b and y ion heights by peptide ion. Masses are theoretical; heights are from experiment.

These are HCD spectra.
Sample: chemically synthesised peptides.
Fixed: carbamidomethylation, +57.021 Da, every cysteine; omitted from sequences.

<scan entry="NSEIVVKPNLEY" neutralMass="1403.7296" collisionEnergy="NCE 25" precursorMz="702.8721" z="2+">
<mass_to_charge>182.08 202.08 311.12 331.12 424.21 444.21 543.28 547.81 612.34 635.30 642.35 763.40 862.47 961.54 981.54 1074.62 1094.62 1203.66 1223.66</mass_to_charge>
<int>20 67 8 81 3 57 37 2 4 35 21 57 71 100 6 52 15 18 12</int>
<ann>"y1" "b2" "y2" "b3" "y3" "b4" "b5" "b10^2" "b11^2" "y5" "b6" "y6" "y7" "y8" "b9" "y9" "b10" "y10" "b11"</ann>
</scan>

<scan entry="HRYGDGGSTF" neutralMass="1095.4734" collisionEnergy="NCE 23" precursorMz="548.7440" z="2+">
<mass_to_charge>166.09 267.13 294.17 354.17 372.16 415.68 466.20 468.21 514.25 629.28 640.26 686.30 743.32 803.32 830.35 931.40 959.42</mass_to_charge>
<int>20 27 16 2 2 18 100 4 2 14 3 2 9 16 23 16 9</int>
<ann>"y1" "y2" "b2" "y3" "b7^2" "b8^2" "b9^2" "y5" "b4" "b5" "y7" "b6" "b7" "y8" "b8" "b9" "y9"</ann>
</scan>

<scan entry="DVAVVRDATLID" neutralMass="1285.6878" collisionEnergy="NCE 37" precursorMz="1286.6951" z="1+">
<mass_to_charge>215.10 247.13 286.14 385.21 484.28 640.38 755.40 803.43 902.49 927.49 1040.57 1072.60 1153.66 1171.67</mass_to_charge>
<int>39 3 100 48 11 16 26 6 4 4 16 4 9 39</int>
<ann>"b2" "y2" "b3" "b4" "b5" "b6" "b7" "y7" "y8" "b9" "b10" "y10" "b11" "y11"</ann>
</scan>

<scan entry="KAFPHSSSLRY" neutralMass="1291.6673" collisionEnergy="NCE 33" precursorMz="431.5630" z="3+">
<mass_to_charge>182.08 200.14 269.65 291.16 313.17 334.68 338.18 347.21 425.21 444.26 451.27 473.74 538.30 547.27 581.32 582.79 625.33 668.35 712.36 849.42 946.47</mass_to_charge>
<int>3 1 1 7 1 5 2 6 57 11 4 70 15 7 2 9 39 1 100 18 17</int>
<ann>"y1" "b2" "y4^2" "b5^2" "y5^2" "b6^2" "y2" "b3" "y7^2" "b4" "y3" "y8^2" "y4" "y9^2" "b5" "y10^2" "y5" "b6" "y6" "y7" "y8"</ann>
</scan>

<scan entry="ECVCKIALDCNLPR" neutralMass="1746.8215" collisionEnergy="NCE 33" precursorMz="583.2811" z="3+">
<mass_to_charge>136.59 175.12 272.17 290.08 330.17 385.26 387.68 389.15 395.68 431.20 444.22 499.30 549.18 600.33 659.33 677.27 680.35 729.88 774.36 790.36 809.90 861.40 887.44 958.48 974.48 1071.56 1089.51 1199.66 1359.69</mass_to_charge>
<int>1 10 49 19 5 22 3 4 1 1 3 41 2 15 67 2 22 11 100 5 4 8 48 59 1 28 1 5 1</int>
<ann>"y2^2" "y1" "y2" "b2" "y5^2" "y3" "y6^2" "b3" "b6^2" "b7^2" "y7^2" "y4" "b4" "y10^2" "y5" "b5" "y11^2" "y12^2" "y6" "b6" "y13^2" "b7" "y7" "y8" "b8" "y9" "b9" "y10" "y11"</ann>
</scan>

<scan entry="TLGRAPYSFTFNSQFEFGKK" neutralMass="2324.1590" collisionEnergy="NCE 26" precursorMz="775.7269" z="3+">
<mass_to_charge>147.11 215.14 275.21 332.23 423.73 428.26 442.24 479.30 485.75 497.26 499.30 542.77 547.79 596.35 608.34 616.31 621.32 666.83 678.34 721.86 740.37 755.41 759.41 783.88 785.89 846.45 859.42 883.47 913.94 923.94 970.50 993.52 997.48 1056.02 1084.54 1094.56 1112.56 1231.61 1241.63 1332.66 1355.67 1442.71 1566.76</mass_to_charge>
<int>33 29 8 41 19 11 4 37 18 30 18 30 51 6 27 50 9 44 11 22 11 57 36 10 7 57 8 39 6 11 100 76 9 24 99 70 5 54 24 26 7 5 4</int>
<ann>"y1" "b2" "y2" "y3" "b8^2" "b4" "y7^2" "y4" "y8^2" "b9^2" "b5" "y9^2" "b10^2" "b6" "y5" "y10^2" "b11^2" "y11^2" "b12^2" "b13^2" "y12^2" "y6" "b7" "y13^2" "b14^2" "b8" "b15^2" "y7" "y15^2" "b16^2" "y8" "b9" "b17^2" "y18^2" "y9" "b10" "y19^2" "y10" "b11" "y11" "b12" "b13" "y13"</ann>
</scan>

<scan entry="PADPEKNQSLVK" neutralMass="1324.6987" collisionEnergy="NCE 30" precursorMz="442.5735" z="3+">
<mass_to_charge>147.11 169.10 246.18 284.12 381.18 446.30 473.27 510.22 521.80 574.36 579.31 614.83 688.40 816.49 945.54</mass_to_charge>
<int>49 19 15 61 4 12 4 10 100 4 10 17 26 16 3</int>
<ann>"y1" "b2" "y2" "b3" "b4" "y4" "y8^2" "b5" "y9^2" "y5" "y10^2" "y11^2" "y6" "y7" "y8"</ann>
</scan>